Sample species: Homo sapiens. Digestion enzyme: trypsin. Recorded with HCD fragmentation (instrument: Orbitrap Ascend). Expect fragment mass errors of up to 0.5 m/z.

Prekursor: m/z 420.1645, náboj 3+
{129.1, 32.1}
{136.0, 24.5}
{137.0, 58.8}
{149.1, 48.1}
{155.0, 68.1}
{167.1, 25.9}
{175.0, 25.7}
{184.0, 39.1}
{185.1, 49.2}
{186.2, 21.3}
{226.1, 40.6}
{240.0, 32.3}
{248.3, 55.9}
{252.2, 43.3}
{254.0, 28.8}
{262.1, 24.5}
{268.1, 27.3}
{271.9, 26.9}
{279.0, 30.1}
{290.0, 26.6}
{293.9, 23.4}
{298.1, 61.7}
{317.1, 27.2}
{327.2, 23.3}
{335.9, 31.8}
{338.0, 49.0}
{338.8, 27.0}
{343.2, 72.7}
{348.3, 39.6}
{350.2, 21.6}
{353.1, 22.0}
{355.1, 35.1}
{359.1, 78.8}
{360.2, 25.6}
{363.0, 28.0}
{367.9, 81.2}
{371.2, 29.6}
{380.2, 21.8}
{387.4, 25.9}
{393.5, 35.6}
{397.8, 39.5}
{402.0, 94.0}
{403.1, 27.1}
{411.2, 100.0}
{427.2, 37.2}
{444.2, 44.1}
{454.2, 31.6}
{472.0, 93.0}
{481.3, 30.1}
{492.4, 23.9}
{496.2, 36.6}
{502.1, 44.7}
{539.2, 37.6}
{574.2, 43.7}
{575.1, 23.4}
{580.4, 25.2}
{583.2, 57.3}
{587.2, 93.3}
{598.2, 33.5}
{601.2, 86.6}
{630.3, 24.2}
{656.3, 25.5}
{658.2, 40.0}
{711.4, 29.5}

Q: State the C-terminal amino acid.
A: Arginine [R].

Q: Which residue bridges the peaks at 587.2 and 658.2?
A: The observed gap, 71.0, agrees with the residue mass of alanine (A), 71.0.

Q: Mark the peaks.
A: 185.1 y1, 343.2 y3, 601.2 y5, 481.3 y8(2+), 298.1 b2, 427.2 b3, 587.2 b4, 658.2 b5, 167.1 y1-18

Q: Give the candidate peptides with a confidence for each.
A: HC(+57.02)EC(+57.02)AEEGTR(+10.01) (0.99)

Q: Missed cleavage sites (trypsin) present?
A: It has none.

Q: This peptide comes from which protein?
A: Cullin-associated NEDD8-dissociated protein 1 (CAND1, Q86VP6), residues 939 to 948.

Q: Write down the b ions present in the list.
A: b2, b3, b4 and b5.